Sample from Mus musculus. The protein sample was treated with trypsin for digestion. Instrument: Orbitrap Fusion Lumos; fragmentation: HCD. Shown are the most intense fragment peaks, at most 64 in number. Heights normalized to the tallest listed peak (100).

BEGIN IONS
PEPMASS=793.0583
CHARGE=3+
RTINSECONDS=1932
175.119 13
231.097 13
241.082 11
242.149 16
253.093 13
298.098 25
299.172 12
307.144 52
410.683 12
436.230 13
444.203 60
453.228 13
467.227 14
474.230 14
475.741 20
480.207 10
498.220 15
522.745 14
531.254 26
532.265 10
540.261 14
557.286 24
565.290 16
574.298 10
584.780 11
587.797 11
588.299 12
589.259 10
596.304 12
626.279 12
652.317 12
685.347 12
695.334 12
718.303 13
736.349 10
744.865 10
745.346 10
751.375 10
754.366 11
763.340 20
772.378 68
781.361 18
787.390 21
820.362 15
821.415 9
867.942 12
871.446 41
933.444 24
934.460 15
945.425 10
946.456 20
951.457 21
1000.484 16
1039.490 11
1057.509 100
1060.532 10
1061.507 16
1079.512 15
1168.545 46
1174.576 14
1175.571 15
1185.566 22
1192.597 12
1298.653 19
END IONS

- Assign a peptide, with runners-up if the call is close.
  EEKEQHGLQLQGEVSQLHC[Carbamidomethyl]K [0.99]

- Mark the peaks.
  1057.509 -> y9 | 772.378 -> y6 | 444.203 -> y3 | 307.144 -> y2 | 1168.545 -> y10-NH3 | 871.446 -> y7 | 531.254 -> b9-H2O²⁺ | 298.098 -> internal HC[Carbamidomethyl] | 557.286 -> y4 | 933.444 -> b8-H2O | 1185.566 -> y10 | 787.390 -> parent-NH3³⁺ | 951.457 -> b8 | 763.340 -> b6-H2O | 1298.653 -> y11 | 1061.507 -> b9-H2O | 1000.484 -> y8 | 242.149 -> internal LQ | 1079.512 -> b9 | 820.362 -> b7-H2O | 498.220 -> b4-H2O | 1175.571 -> b10-NH3 | 540.261 -> b9²⁺ | 1174.576 -> b10-H2O | 467.227 -> b8-H2O²⁺ | 436.230 -> y7²⁺ | 231.097 -> a2 | 626.279 -> b5-H2O | 588.299 -> b10-H2O²⁺ iso1 | 685.347 -> y5 | 410.683 -> b7-H2O²⁺ | 1192.597 -> b10 | 652.317 -> b11-NH3²⁺ | 299.172 -> internal GLQ | 587.797 -> b10-H2O²⁺ | 584.780 -> y10-NH3²⁺ | 754.366 -> y6-H2O | 241.082 -> b2-H2O | 1039.490 -> y9-H2O | 744.865 -> b13-H2O²⁺ | 745.346 -> b13-NH3²⁺

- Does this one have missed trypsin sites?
  1, namely after K3.

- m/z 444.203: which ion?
  The signal at m/z 444.203 corresponds to y3, namely the last 3 residues (HCK), charge 1+.